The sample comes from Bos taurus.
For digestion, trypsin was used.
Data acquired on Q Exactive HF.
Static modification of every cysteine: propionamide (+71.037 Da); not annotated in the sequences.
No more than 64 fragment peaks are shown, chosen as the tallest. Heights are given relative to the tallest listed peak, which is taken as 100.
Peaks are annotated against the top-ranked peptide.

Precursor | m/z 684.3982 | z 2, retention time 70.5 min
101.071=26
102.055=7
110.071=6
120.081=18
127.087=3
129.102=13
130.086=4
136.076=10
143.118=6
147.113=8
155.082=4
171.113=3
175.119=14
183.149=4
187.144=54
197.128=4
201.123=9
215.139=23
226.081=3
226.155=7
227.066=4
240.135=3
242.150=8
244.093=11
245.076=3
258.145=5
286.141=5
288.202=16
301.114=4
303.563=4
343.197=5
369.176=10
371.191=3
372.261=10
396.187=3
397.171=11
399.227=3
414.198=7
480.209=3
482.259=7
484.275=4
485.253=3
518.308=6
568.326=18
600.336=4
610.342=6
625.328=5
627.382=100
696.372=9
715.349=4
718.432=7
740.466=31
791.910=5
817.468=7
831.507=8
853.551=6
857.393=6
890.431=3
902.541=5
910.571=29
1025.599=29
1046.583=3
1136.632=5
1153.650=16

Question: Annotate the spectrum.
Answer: 175.119 [y(1)], 288.202 [y(2)], 627.382 [y(5)], 740.466 [y(6)], 853.551 [y(7)], 910.571 [y(8)], 1025.599 [y(9)], 1153.650 [y(10)], 215.139 [b(2)], 343.197 [b(3)], 1136.632 [y(10)-NH3], 568.326 [y(10)-H2O++], 197.128 [b(2)-H2O], 187.144 [a(2)], 143.118 [internal GL-CO], 171.113 [internal GL], 242.150 [internal LQ], 244.093 [internal QD], 286.141 [internal DGL], 301.114 [internal QDG], 414.198 [internal LQDG], 101.071 [immonium Q], 102.055 [immonium E]

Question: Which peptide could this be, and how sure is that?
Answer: TLQDGLIPLEIR
Reliability: 99%

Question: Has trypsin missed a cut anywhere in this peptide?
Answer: No missed sites.